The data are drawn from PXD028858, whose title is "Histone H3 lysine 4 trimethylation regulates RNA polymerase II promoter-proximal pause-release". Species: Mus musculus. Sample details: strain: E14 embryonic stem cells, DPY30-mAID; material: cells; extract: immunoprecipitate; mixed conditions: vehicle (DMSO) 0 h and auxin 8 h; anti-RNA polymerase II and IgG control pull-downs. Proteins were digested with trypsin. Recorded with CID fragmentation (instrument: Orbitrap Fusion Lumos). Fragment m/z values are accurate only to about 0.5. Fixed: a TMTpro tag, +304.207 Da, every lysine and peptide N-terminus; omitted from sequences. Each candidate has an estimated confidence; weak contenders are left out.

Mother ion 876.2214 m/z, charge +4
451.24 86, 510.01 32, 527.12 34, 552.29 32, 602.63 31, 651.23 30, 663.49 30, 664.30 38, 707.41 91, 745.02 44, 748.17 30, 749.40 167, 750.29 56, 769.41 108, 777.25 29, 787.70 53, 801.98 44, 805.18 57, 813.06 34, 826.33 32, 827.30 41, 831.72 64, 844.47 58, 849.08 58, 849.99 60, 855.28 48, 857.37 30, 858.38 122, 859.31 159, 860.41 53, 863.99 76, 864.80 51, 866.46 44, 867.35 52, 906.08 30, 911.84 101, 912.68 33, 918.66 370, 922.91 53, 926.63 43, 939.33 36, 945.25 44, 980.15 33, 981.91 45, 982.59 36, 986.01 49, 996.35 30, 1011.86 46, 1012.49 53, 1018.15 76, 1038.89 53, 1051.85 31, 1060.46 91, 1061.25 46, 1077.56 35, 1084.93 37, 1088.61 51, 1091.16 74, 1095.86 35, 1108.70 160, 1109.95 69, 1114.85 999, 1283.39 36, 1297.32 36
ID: unidentified